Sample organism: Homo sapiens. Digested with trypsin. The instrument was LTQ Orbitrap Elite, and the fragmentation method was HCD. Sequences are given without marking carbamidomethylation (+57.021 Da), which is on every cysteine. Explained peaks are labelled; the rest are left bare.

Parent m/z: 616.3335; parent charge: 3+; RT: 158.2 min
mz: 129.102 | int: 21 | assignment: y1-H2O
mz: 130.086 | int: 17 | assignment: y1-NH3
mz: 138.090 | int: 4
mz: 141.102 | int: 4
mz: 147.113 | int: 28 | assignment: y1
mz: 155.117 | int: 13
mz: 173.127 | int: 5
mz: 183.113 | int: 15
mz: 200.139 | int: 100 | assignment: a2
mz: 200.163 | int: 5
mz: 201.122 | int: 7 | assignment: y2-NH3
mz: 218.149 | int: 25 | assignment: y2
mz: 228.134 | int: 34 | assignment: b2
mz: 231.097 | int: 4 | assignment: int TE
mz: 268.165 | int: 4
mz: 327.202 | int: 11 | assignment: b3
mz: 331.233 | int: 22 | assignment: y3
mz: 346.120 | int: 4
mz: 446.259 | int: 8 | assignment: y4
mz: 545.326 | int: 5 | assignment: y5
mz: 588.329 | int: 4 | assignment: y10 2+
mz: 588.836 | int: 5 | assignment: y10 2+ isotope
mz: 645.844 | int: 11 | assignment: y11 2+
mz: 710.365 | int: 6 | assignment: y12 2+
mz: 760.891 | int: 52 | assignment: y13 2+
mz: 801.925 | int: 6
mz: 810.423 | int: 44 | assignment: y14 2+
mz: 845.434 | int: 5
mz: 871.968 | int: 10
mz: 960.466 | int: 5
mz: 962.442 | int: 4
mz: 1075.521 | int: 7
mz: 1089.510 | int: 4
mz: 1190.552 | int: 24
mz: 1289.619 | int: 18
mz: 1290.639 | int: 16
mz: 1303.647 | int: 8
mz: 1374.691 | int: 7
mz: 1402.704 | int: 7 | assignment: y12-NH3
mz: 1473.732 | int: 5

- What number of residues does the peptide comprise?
  Residue count: 16.

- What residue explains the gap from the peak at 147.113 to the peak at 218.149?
  They sit 71.036 apart, and that matches alanine (A) (residue mass 71.037).

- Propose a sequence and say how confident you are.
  {"NLVTEDVMRMLVDLAK": 0.99}

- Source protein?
  Glucose-6-phosphate isomerase (GPI, P06744), residues 58 to 73.

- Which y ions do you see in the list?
  y1, y2, y3, y4, y5, y10, y11, y12, y13 and y14.

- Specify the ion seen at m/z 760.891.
  That peak, m/z 760.891, is y13 2+: the last 13 residues (TEDVMRMLVDLAK), charge 2+.